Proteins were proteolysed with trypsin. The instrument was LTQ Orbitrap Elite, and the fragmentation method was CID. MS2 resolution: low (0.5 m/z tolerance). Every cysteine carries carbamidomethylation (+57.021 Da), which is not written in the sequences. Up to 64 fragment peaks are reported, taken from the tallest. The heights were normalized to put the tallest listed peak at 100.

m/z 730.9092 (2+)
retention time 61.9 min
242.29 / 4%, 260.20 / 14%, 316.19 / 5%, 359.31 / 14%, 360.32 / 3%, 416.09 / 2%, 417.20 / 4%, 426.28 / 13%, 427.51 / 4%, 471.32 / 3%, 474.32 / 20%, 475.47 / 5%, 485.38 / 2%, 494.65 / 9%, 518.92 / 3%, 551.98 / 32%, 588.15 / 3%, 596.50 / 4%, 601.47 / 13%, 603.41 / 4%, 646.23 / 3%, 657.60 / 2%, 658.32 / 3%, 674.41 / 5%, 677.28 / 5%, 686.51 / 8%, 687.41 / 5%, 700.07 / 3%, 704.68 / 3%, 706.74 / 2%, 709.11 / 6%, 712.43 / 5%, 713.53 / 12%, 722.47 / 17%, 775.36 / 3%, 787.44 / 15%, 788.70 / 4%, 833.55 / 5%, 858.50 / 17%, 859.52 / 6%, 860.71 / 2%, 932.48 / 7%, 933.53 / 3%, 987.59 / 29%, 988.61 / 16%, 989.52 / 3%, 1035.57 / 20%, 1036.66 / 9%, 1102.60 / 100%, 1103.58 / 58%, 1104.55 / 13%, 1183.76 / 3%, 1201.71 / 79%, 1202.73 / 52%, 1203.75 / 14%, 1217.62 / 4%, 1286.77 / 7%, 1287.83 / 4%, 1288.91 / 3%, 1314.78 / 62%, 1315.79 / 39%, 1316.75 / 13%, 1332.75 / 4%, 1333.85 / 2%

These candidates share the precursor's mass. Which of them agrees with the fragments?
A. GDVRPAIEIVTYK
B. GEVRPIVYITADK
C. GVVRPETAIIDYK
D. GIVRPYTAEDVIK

GIVRPYTAEDVIK, choice D.

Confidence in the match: high
Marked peaks: y2 at 260.20, y3 at 359.31, y4 at 474.32, y5 at 603.41, y6 at 674.41, y7 at 775.36, y9 at 1035.57, y10^2+ at 596.50, b4 at 426.28, b6 at 686.51, b7 at 787.44, b8 at 858.50, b9 at 987.59, b9^2+ at 494.65, b10 at 1102.60, b10^2+ at 551.98, b11 at 1201.71, b11^2+ at 601.47, b12 at 1314.78, b11-H2O at 1183.76, a12 at 1286.77, y3 isotope at 360.32, y4 isotope at 475.47, b6 isotope at 687.41, b8 isotope at 859.52, b9 isotope at 988.61, y9 isotope at 1036.66, b10 isotope at 1103.58, b11 isotope at 1202.73, b12 isotope at 1315.79